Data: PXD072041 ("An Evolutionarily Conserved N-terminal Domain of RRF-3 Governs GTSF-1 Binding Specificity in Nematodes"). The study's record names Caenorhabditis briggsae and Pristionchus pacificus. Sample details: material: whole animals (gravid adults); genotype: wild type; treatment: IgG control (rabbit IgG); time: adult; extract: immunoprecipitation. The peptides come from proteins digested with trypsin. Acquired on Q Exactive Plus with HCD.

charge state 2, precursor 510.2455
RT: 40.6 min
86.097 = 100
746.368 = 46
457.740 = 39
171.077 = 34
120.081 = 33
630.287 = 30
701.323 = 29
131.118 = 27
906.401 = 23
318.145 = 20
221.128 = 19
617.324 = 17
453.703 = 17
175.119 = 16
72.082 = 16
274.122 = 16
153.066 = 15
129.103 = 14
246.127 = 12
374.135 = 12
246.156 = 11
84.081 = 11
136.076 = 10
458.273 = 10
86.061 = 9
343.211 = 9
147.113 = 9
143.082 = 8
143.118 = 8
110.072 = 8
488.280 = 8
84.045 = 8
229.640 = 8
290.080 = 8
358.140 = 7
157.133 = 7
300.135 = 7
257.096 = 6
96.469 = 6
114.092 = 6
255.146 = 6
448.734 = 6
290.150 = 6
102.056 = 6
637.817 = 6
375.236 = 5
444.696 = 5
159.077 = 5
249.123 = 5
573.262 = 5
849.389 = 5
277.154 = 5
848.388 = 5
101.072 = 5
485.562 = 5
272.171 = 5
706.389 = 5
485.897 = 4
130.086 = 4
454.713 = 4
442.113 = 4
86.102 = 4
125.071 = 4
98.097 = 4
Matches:
1. LC(+57.02)EELEAR (confident, 99%)
Calculated monoisotopic mass: 1018.4753 Da
Precursor error: +1.1 ppm
Measured neutral mass: 1018.476 Da
Order not shown by the fragments: L5-E6
Ions assigned:
84.045	immonium E-18
86.097	immonium L/I
102.056	immonium E
175.119	y1
246.127	a2
246.156	y2
274.122	b2
444.696	y7-18^2+
453.703	y7^2+
488.280	y4
617.324	y5
746.368	y6
906.401	y7